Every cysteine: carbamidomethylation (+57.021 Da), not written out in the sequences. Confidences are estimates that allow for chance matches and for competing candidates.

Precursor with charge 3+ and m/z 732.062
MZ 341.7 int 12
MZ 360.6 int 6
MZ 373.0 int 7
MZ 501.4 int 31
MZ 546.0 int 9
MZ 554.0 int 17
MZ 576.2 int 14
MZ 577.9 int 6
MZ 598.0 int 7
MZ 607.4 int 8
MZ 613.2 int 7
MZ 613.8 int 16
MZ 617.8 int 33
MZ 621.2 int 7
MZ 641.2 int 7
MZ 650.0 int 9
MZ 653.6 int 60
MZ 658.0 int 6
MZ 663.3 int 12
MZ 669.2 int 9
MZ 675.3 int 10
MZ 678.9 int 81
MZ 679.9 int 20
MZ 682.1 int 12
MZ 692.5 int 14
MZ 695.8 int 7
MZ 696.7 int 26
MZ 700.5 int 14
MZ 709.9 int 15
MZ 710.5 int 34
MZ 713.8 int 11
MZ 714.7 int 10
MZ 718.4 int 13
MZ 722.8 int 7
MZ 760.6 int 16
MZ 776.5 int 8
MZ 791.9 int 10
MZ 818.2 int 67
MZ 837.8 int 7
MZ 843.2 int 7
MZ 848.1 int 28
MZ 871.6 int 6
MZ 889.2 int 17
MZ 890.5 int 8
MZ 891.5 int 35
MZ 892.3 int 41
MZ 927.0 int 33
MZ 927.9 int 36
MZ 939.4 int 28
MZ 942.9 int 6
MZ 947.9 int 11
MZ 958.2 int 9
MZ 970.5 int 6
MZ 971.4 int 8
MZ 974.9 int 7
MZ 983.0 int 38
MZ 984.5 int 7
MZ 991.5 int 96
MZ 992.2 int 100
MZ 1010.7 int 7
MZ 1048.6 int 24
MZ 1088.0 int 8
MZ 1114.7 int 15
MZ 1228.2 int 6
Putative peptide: VLEAFDTLAQHVQLQPAASR [firm]
Bond coverage: 13 of 19
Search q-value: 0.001
Taxon: Trypanosoma brucei
Precursor neutral mass: 2193.164 Da
Order not shown by the fragments: V1-L2, Q13-Q15, P16-S19
Interpreted peaks: 991.5 = y18(2+) | 818.2 = y15(2+) | 653.6 = y12(2+) | 891.5 = y16(2+) | 617.8 = y11(2+) | 927.0 = y17(2+) | 501.4 = y5 | 554.0 = y10(2+) | 760.6 = y14(2+) | 613.8 = b11(2+) | 709.9 = y13(2+) | 663.3 = b12(2+) | 675.3 = b6 | 958.2 = b18-H2O(2+) | 546.0 = y15(3+) | 776.5 = b7 | 1010.7 = b19(2+) | 871.6 = b8-H2O

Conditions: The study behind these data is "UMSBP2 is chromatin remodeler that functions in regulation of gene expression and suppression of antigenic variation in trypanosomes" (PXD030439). The sample analysed here came from Trypanosoma brucei. Recorded for this sample: material: cell lysate; treatment: affinity pull-down with TbUMSBP2 bait; extract: high-salt eluate, SDS-PAGE gel band, tryptic digest. Enzymatic digestion was performed using trypsin. Peptides were fragmented with CID and the spectra were recorded on LTQ Orbitrap. Expect fragment mass errors of up to 0.5 m/z.